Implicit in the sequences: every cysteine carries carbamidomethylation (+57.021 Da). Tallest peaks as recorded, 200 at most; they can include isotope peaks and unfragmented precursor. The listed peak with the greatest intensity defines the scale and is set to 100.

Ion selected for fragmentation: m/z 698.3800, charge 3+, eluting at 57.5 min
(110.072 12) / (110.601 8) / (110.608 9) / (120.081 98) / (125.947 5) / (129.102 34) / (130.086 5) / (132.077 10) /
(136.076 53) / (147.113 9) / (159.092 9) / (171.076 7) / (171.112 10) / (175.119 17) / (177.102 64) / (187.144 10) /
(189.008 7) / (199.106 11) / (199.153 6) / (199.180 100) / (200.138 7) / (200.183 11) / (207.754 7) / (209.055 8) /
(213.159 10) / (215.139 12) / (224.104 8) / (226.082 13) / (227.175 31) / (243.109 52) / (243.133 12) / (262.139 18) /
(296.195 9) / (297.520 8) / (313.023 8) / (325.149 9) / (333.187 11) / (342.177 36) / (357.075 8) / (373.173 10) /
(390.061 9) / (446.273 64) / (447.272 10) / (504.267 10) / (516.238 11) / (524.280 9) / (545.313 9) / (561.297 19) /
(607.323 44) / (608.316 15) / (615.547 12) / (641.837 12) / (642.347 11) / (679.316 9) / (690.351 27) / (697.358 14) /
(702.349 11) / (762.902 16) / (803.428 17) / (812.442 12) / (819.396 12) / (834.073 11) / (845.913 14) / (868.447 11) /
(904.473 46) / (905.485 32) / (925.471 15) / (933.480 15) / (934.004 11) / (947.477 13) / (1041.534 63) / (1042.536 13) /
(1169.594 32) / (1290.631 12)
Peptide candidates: {"LINQ(deam)VLELQHTLEDLSAR": "tentative, 45%", "LIN(deam)QVLELQHTLEDLSAR": "tentative, 45%", "LINQVLELQHTLEDLSAR via the M+1 peak": "doubtful, 10%"}
Source protein: Short coiled-coil protein (SCOC, Q9UIL1); Protein positions: 100-117
Ion assignments (first sequence): 199.180 a2 | 446.273 y4 | 1041.534 y9 | 904.473 y8 | 1169.594 y10 | 227.175 b2 | 690.351 y6 | 561.297 y5 | 175.119 y1 | 803.428 y7 | 762.902 y13^2+ | 925.471 y16-NH3^2+ | 1042.536 y9 13C | 812.442 y14^2+ | 110.072 immonium H | 641.837 y11^2+ | 200.183 a2 13C | 868.447 y15-NH3^2+ | 333.187 y3 | 447.272 y4 13C

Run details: This one is from Homo sapiens. The peptides result from digestion with trypsin. Fragmentation mode: HCD.